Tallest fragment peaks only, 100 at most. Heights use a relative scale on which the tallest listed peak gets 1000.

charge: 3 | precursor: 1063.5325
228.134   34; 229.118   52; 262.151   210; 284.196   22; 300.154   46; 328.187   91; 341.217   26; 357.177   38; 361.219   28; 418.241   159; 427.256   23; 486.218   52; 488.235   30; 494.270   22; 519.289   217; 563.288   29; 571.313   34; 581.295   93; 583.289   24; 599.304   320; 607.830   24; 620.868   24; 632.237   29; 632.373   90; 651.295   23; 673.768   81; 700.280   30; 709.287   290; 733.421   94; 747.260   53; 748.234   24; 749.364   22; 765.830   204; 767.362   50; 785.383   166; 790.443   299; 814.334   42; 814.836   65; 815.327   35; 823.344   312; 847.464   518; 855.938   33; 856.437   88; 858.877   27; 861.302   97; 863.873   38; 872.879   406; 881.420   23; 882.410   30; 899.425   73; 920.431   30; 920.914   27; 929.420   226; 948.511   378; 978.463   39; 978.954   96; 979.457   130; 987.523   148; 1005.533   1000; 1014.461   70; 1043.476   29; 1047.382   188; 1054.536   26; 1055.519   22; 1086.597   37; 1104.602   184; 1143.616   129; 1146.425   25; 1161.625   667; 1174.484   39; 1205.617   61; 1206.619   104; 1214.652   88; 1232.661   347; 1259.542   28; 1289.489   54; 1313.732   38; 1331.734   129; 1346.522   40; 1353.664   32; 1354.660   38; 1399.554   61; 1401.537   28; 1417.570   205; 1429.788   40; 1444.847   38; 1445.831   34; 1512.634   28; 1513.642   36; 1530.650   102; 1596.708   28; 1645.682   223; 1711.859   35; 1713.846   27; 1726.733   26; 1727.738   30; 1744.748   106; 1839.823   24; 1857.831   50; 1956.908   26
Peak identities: 262.151 y2; 361.219 y3; 418.241 y4; 519.289 y5; 632.373 y6; 733.421 y7; 790.443 y8; 847.464 y9; 948.511 y10; 1005.533 y11; 1104.602 y12; 1161.625 y13; 1232.661 y14; 1331.734 y15; 357.177 b4; 486.218 b5; 599.304 b6; 785.383 b7; 899.425 b8; 1014.461 b9; 1174.484 b10; 1346.522 b12; 1417.570 b13; 1530.650 b14; 1645.682 b15; 1744.748 b16; 1857.831 b17; 1956.908 b18; 987.523 y11-H2O; 494.270 y11-H2O++; 1086.597 y12-H2O; 1143.616 y13-H2O; 1214.652 y14-H2O; 607.830 y14-H2O++; 581.295 b6-H2O; 881.420 b8-H2O; 1399.554 b13-H2O; 1512.634 b14-H2O; 1726.733 b16-H2O; 1839.823 b17-H2O; 228.134 int(VAG); 229.118 int(ID); 284.196 int(LVA); 300.154 int(AID); 328.187 int(IDV); 341.217 int(LVAG); 427.256 int(DVLV); 1513.642 b14-H2O iso1; 1727.738 b16-H2O iso1
Best match: TTGPEIWNDC[Carbamidomethyl]DGAIDVLVAGVGTGGTITGVSR
Match confidence: very likely, 90%
Modified residues: carbamidomethylation on C10
Molecular formula: C135H218N38O49S
Theoretical neutral mass: 3187.5456 Da
Mass error: +9.4 ppm
Explained intensity: 66%
Observed mass: 3187.576 Da
Order not shown by the fragments: T1-P4, D11-G12, S31-R32

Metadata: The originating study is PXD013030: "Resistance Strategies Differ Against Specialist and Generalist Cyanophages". Experimental condition: organism: Synechococcus; treatment: cyanophage infection. The peptides come from proteins digested with trypsin. Spectra from Q Exactive, fragmentation method HCD.